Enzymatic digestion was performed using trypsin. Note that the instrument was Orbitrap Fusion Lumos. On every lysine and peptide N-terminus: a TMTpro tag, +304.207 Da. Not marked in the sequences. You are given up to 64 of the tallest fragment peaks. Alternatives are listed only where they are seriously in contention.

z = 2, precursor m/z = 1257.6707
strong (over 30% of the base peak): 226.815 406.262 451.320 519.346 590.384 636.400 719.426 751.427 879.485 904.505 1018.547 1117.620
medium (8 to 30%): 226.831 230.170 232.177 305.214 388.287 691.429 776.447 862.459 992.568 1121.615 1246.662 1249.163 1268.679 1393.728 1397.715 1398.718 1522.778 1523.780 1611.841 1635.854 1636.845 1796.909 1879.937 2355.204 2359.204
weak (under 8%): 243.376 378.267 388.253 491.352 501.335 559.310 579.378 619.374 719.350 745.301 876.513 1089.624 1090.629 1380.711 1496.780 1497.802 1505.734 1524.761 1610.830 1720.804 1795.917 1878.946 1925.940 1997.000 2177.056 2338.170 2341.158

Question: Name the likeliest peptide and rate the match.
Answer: TLAEGQNVEFEIQDGQK
ID confidence: firm, 99%
Lower-ranked matches: none close

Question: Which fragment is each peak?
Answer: 305.214 whole tag | 378.267 a1 | 406.262 b1 | 451.320 y1 | 491.352 a2 | 501.335 b2-H2O | 519.346 b2 | 579.378 y2 | 590.384 b3 | 619.374 y3-NH3 | 636.400 y3 | 691.429 a4 | 719.426 b4 | 751.427 y4 | 776.447 b5 | 862.459 y5-NH3 | 876.513 a6 | 879.485 y5 | 904.505 b6 | 992.568 y6 | 1018.547 b7 | 1089.624 a8 | 1090.629 a8 M+1 | 1117.620 b8 | 1121.615 y7 | 1246.662 b9 | 1249.163 precursor-NH3++ | 1268.679 y8 | 1393.728 b10 | 1397.715 y9 | 1398.718 y9 M+1 | 1496.780 y10 | 1505.734 b11-NH3 | 1522.778 b11 | 1523.780 b11 M+1 | 1610.830 y11 | 1611.841 y11 M+1 | 1635.854 b12 | 1636.845 b12 M+1 | 1795.917 y13 | 1796.909 y13 M+1 | 1878.946 b14

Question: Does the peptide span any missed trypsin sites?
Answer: None present.

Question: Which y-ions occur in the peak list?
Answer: y1, y2, y3, y4, y5, y6, y7, y8, y9, y10, y11 and y13.

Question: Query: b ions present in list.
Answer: b1, b2, b3, b4, b5, b6, b7, b8, b9, b10, b11, b12 and b14.